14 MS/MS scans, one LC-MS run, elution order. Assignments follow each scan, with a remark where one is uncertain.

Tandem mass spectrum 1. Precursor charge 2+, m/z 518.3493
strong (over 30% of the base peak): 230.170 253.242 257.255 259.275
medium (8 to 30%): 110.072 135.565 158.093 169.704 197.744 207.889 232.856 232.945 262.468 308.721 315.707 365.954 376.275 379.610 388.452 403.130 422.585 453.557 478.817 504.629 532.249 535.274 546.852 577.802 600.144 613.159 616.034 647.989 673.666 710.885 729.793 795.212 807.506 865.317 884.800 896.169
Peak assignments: -
Putative IDs: none found

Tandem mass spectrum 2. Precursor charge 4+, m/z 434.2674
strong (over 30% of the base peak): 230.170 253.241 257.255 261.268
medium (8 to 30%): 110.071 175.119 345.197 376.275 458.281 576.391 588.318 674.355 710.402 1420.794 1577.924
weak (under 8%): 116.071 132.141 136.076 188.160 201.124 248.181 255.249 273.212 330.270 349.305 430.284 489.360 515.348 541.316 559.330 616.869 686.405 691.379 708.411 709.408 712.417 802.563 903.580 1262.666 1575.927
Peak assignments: 175.119 = y1 | 230.170 = cleaved tag | 345.197 = b1 | 430.284 = a2 | 458.281 = b2 | 515.348 = y2-NH3 | 541.316 = b3-H2O | 559.330 = b3 | 674.355 = b4
Putative IDs:
* [TMT6plex]-DITDK[TMT6plex]GNK[TMT6plex]R [90%]

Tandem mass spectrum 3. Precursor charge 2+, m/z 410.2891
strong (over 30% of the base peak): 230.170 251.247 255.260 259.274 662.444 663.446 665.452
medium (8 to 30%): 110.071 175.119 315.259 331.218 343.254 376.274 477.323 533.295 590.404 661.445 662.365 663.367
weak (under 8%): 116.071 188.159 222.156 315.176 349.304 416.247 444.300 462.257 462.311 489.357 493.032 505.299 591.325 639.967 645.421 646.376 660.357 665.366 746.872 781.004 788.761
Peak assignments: -
Putative IDs: none found

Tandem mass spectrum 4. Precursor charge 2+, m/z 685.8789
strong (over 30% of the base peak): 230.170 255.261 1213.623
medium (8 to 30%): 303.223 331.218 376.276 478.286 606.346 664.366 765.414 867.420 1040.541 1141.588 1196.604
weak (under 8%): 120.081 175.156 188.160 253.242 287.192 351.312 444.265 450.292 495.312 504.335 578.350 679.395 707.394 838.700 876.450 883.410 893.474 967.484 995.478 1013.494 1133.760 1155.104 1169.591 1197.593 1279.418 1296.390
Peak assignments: 120.081 = Imm-F | 230.170 = cleaved tag | 303.223 = a1 | 331.218 = b1 | 376.276 = y1 | 450.292 = a2 | 478.286 = b2 | 578.350 = a3 | 606.346 = b3 | 765.414 = y4 | 876.450 = y5-NH3 | 893.474 = y5 | 967.484 = a6 | 995.478 = b6 | 1040.541 = y6
Putative IDs:
* [TMT6plex]-TFQM[Oxidation]QNK[TMT6plex] [50%]
* [TMT6plex]-TFQM[Oxidation]NQK[TMT6plex] [5%]
The peaks leave doubt about the order of one residue pair.

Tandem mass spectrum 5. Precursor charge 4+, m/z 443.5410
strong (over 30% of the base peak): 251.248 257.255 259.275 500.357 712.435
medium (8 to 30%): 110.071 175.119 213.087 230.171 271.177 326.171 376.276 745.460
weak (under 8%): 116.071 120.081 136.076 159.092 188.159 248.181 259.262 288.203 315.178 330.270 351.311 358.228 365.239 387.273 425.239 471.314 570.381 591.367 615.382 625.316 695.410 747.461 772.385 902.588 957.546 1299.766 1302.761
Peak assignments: 175.119 = y1 | 230.171 = cleaved tag | 271.177 = y2-NH3 | 288.203 = y2 | 326.171 = int(PDL) | 387.273 = y3 | 425.239 = int(PDLV) | 500.357 = y4 | 615.382 = y5 | 695.410 = y6-NH3 | 712.435 = y6
Putative IDs:
* [TMT6plex]-K[TMT6plex]K[TMT6plex]DPDLVIR [99%]

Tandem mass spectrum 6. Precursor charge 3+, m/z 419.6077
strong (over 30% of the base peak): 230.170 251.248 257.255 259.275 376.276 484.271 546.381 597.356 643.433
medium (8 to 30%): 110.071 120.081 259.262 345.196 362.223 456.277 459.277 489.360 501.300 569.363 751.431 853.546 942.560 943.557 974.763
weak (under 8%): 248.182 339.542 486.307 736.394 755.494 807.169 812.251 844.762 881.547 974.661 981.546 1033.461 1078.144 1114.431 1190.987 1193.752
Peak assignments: 230.170 = cleaved tag | 345.196 = b1 | 376.276 = y1 | 484.271 = b2-NH3 | 489.360 = y2 | 501.300 = b2 | 546.381 = y3 | 597.356 = b3-NH3 | 643.433 = y4 | 751.431 = b5-NH3 | 853.546 = a6 | 881.547 = b6
Putative IDs:
* [TMT6plex]-DRLPGIK[TMT6plex] [98%]

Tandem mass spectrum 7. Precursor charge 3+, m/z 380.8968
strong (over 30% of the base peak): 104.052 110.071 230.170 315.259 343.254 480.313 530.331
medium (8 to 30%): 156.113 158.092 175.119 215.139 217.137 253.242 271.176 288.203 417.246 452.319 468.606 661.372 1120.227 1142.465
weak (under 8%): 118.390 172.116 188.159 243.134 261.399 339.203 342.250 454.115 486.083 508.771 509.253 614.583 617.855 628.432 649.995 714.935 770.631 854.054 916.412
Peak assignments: 104.052 = Imm-M | 110.071 = Imm-H | 158.092 = y1-NH3 | 175.119 = y1 | 215.139 = int(LE-CO) | 230.170 = cleaved tag | 243.134 = int(LE) | 271.176 = y2-NH3 | 288.203 = y2 | 315.259 = a1 | 343.254 = b1 | 417.246 = y3 | 452.319 = a2 | 480.313 = b2 | 530.331 = y4 | 661.372 = y5
Putative IDs:
* [TMT6plex]-IHMLELR [95%]

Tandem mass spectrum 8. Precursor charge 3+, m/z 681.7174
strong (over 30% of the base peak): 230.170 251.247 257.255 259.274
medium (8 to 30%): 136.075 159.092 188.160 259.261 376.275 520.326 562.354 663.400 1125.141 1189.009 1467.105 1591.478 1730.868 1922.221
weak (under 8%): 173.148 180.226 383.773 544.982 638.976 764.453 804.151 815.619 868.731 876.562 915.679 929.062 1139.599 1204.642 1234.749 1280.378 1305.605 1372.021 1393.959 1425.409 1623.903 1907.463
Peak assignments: 136.075 = Imm-Y | 159.092 = Imm-W | 230.170 = cleaved tag | 376.275 = y1 | 562.354 = y2 | 663.400 = y3 | 764.453 = y4 | 1139.599 = y7
Putative IDs:
* [TMT6plex]-TK[TMT6plex]SEPDYTTWK[TMT6plex] [90%]

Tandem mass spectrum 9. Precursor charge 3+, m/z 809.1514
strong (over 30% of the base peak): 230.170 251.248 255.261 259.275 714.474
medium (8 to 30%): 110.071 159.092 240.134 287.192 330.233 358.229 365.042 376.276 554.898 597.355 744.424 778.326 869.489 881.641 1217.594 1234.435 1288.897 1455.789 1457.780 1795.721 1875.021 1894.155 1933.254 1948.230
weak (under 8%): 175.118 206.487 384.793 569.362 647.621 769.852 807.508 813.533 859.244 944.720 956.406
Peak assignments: 230.170 = cleaved tag | 240.134 = int(APA) | 287.192 = b1 | 330.233 = a2 | 358.229 = b2 | 376.276 = y1 | 569.362 = a5 | 597.355 = b5 | 714.474 = y4 | 744.424 = b6 | 813.533 = y5 | 869.489 = int(PVAEK[TMT6plex]D)
Putative IDs:
* [TMT6plex]-GAPAAFPVAEK[TMT6plex]DVPLQK[TMT6plex] [90%]

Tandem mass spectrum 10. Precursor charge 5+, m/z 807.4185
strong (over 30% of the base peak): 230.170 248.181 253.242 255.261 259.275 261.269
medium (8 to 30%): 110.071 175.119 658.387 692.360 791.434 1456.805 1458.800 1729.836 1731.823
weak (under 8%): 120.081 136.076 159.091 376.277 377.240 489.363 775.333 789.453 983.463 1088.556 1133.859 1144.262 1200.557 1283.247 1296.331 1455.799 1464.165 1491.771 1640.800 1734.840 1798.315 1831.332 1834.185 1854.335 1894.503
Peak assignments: -
Putative IDs: unknown

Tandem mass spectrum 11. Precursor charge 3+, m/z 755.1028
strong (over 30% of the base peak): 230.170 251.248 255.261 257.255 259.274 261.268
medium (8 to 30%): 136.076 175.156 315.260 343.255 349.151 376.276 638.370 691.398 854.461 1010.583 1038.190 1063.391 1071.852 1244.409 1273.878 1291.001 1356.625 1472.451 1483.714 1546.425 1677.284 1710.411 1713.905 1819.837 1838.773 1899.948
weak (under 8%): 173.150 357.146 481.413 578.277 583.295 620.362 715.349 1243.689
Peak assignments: 136.076 = Imm-Y | 230.170 = cleaved tag | 315.260 = a1 | 343.255 = b1 | 376.276 = y1 | 620.362 = b3 | 638.370 = y3 | 691.398 = b4 | 854.461 = b5
Putative IDs:
* [TMT6plex]-LYNAYIEATK[TMT6plex]FDK[TMT6plex] [90%]

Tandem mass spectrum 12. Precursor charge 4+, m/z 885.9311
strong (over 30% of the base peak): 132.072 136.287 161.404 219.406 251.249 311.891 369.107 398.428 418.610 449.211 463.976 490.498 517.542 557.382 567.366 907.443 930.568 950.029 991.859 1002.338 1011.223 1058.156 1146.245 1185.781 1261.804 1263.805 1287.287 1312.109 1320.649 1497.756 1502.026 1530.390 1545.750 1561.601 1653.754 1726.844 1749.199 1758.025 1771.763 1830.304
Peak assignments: -
Putative IDs: unassigned

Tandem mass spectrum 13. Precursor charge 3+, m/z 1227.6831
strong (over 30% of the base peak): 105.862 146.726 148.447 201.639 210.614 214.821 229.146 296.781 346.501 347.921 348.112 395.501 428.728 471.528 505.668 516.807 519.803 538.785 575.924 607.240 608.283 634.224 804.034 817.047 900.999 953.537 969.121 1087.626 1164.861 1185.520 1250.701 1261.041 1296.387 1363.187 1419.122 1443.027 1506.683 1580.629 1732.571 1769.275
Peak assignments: -
Putative IDs: no peptide assigned

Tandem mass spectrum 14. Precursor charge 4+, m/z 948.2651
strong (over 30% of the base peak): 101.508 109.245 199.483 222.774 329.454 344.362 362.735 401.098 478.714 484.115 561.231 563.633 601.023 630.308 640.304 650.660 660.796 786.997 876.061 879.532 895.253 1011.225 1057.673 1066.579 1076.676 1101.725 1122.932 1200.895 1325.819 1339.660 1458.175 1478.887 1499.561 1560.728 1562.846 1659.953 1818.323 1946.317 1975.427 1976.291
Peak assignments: -
Putative IDs: unidentified

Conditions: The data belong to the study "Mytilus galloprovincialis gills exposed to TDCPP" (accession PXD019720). The sample under study is from Mytilus galloprovincialis. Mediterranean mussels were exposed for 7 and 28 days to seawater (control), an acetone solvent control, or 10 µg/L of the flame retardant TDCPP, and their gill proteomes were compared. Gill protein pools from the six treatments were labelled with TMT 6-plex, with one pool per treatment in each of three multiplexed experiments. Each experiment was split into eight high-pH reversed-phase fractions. Gill proteins extracted in urea/thiourea/CHAPS, pooled (4 gills), acetone-precipitated, reduced, alkylated, trypsin-digested, TMT6plex-labelled, high-pH reversed-phase fractionated (8 fractions); nanoLC-MS/MS on an LTQ Orbitrap Elite. Experimental condition: run type: fraction series; material: gills; mixed conditions: control, solvent control (acetone) and TDCPP 10 µg/L at 7 and 28 days; extract: high pH reversed-phase peptide fraction; fraction: fraction 6. For digestion, trypsin was used. Tandem mass spectra were obtained on LTQ Orbitrap Elite.